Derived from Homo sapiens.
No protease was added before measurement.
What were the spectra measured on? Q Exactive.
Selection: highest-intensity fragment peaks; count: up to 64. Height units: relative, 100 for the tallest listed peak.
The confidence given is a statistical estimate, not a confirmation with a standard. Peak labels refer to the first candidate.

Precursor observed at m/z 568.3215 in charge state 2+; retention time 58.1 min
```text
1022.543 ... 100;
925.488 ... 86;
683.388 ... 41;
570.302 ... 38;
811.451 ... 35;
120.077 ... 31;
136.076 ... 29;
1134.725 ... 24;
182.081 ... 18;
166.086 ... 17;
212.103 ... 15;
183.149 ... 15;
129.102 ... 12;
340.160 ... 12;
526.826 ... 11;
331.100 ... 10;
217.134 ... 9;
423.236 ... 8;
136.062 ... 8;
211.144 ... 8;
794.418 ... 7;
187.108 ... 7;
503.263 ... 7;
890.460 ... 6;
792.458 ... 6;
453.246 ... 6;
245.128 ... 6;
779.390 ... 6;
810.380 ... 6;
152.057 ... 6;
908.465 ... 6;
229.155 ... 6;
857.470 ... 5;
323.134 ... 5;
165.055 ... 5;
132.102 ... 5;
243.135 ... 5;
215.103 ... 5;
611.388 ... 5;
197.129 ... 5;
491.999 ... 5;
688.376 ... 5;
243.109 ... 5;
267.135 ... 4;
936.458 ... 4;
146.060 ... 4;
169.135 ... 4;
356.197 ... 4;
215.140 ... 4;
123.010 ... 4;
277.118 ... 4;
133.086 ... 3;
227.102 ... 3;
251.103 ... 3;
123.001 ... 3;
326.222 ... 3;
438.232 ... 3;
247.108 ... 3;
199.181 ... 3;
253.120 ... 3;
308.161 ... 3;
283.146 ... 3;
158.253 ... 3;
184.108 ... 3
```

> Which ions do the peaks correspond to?
166.086 y1+; 267.135 y2+; 423.236 y3+; 570.302 y4+; 683.388 y5+; 811.451 y6+; 925.488 y7+; 1022.543 y8+; 211.144 b2+; 453.246 b4+; 794.418 y6-NH3+; 908.465 y7-NH3+; 503.263 y8-NH3++; 308.161 b3-NH3+; 183.149 a2+; 184.108 internal-PN-CO; 212.103 internal-PN; 243.109 internal-NQ; 340.160 internal-PNQ

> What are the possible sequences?
LPNQLFRTF
Probability: 99%

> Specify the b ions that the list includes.
b2 and b4.